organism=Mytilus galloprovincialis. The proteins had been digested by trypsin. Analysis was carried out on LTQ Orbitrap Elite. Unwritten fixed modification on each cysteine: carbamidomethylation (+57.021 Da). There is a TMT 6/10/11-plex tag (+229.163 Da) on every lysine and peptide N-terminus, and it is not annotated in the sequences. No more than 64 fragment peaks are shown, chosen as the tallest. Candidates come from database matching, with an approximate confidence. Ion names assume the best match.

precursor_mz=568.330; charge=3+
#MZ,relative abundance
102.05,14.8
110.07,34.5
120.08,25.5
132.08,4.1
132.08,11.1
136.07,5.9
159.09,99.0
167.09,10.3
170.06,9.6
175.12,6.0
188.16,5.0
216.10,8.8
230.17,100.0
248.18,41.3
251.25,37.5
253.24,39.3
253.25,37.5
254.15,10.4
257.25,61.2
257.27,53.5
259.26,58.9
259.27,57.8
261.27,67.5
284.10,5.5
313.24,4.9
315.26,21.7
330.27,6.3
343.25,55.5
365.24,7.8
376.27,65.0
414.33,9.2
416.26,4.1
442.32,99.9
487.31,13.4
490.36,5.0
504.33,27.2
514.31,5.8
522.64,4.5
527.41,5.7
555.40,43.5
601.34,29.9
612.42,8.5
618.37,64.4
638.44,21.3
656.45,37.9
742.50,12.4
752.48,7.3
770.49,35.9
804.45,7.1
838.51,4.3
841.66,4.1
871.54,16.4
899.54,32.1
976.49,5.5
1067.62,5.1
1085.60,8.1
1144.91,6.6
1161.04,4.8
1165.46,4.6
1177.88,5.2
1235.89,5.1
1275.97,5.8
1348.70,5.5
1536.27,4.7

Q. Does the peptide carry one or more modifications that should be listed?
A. None.

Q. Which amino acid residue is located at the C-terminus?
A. K (lysine).

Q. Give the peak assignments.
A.
102.05	E immonium
159.09	W immonium
216.10	internal-TN
230.17	whole tag
315.26	a(1)+
343.25	b(1)+
376.27	y(1)+
414.33	a(2)+
442.32	b(2)+
487.31	y(2)-NH3+
504.33	y(2)+
527.41	a(3)+
555.40	b(3)+
601.34	y(3)-NH3+
618.37	y(3)+
638.44	b(4)-H2O+
656.45	b(4)+
742.50	a(5)+
752.48	b(5)-H2O+
770.49	b(5)+
804.45	y(4)+
871.54	a(6)+
899.54	b(6)+
1085.60	b(7)+

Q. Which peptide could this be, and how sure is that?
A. IVLTNEWNQK
Certainty: 99%
Lower-ranked matches: none in contention

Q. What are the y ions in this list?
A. y1, y2, y3 and y4.

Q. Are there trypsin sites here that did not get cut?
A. It has none.

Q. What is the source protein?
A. Uncharacterized protein (MGAL_10B036451, A0A8B6GCT4), residues 204 to 213 (shared; other genes: 1).